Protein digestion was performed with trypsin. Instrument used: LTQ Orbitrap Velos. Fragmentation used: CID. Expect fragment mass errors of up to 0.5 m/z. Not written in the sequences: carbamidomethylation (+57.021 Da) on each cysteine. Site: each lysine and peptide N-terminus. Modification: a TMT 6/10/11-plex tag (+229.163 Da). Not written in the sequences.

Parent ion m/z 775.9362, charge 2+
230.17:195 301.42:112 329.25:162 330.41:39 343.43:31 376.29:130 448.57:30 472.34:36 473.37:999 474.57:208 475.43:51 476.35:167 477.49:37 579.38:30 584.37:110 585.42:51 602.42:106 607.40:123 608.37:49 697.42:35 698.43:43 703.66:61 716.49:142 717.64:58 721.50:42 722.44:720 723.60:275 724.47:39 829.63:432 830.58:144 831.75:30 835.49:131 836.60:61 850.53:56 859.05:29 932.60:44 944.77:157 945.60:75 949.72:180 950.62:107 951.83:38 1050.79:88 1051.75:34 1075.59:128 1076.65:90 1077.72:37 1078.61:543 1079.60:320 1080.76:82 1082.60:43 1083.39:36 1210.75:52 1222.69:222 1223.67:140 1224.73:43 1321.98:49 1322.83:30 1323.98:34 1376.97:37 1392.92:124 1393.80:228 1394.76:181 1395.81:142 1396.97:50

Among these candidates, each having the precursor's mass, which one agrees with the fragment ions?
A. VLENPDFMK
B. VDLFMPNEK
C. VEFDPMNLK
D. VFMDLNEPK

The answer is D. b and y ions matched: 3 for A, 6 for B, 5 for C and 16 for D.

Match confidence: high
Peak identities: 473.37 y2, 722.44 b4, 1078.61 b7, 829.63 y5, 1079.60 b7 M+1, 723.60 b4 M+1, 1222.69 y8, 474.57 y2 M+1, 476.35 b2, 329.25 b1, 944.77 y6, 830.58 y5 M+1, 716.49 y4, 1223.67 y8 M+1, 835.49 b5, 376.29 y1, 1075.59 y7, 607.40 b3, 301.42 a1, 584.37 y3-H2O, 602.42 y3, 1076.65 y7 M+1, 945.60 y6 M+1, 836.60 b5 M+1, 717.64 y4 M+1, 608.37 b3 M+1, 932.60 b6-NH3, 698.43 y4-H2O, 477.49 b2 M+1, 579.38 a3